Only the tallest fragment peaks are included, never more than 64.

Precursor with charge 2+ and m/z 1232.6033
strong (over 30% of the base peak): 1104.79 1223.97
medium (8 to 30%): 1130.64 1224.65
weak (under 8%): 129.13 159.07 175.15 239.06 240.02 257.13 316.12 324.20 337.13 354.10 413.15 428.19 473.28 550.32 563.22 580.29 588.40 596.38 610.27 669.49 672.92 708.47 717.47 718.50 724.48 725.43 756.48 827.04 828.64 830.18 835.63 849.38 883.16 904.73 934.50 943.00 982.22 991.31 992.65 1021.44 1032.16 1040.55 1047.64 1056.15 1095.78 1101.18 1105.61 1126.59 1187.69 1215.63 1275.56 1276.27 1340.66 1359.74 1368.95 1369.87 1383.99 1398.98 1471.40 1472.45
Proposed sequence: QQPPEPEWIGDGEGTSPADKVVK
Assignment confidence: 99%
Modifications: none
Elemental formula: C108H166N28O38
Calculated mass: 2463.1918 Da
Mass error: +0.1 ppm
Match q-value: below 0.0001
Measured neutral mass: 2463.192 Da
Order not shown by the fragments: P4-E5, P6-W8, G10-D11, E13-S16, P17-A18, K20-K23
Marked peaks: 129.13: y_1-18 | 159.07: imm. W | 257.13: b_2 | 473.28: y_4 | 563.22: b_5-17 | 580.29: b_5 | 588.40: y_5 | 756.48: y_7 | 943.00: y_18(2+) | 992.65: b_8 | 1056.15: y_20(2+) | 1104.79: y_21(2+) | 1130.64: y_11 | 1187.69: y_12 | 1223.97: prec-18(2+) | 1359.74: y_14

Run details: This one is from Mus musculus. Digestion of the proteins employed trypsin. The instrument in this experiment was Orbitrap Fusion; ions were fragmented by HCD. MS2 resolution: low (0.5 m/z tolerance).